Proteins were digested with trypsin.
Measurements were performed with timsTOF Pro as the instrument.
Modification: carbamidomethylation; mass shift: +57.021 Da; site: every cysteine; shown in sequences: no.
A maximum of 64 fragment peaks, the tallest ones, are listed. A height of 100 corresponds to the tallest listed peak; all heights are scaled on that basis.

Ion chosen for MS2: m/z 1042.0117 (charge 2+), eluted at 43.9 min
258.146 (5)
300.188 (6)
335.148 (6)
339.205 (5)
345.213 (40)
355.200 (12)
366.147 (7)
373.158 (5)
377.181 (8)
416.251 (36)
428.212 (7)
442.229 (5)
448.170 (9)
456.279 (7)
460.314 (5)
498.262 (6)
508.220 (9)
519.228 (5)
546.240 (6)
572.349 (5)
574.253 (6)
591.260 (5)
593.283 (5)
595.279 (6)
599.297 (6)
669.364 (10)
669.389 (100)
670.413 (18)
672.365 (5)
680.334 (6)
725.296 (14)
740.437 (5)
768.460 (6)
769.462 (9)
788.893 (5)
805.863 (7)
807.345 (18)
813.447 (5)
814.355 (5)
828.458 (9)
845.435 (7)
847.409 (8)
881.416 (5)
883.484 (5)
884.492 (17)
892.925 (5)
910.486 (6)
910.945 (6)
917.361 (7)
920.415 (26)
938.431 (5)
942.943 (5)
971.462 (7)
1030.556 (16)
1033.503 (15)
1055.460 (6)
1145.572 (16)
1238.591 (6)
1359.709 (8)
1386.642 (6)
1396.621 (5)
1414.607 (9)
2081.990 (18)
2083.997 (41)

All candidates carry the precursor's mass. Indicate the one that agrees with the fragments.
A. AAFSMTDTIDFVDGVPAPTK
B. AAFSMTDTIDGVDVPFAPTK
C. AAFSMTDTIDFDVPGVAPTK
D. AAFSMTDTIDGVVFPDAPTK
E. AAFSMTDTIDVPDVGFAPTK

Option C. The b and y ion matches total 11 for A, 8 for B, 13 for C, 8 for D and 8 for E.

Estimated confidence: 0.99
Annotated peaks:
345.213  y3
366.147  int. FSM
377.181  b4
416.251  y4
508.220  b5
572.349  y6
591.260  b6-18
669.389  y7
768.460  y8
807.345  b8-18
883.484  y9
920.415  b9-18
938.431  b9
1030.556  y10
1033.503  precursor-17^2+
1145.572  y11
1359.709  y13
1396.621  b13-18
1414.607  b13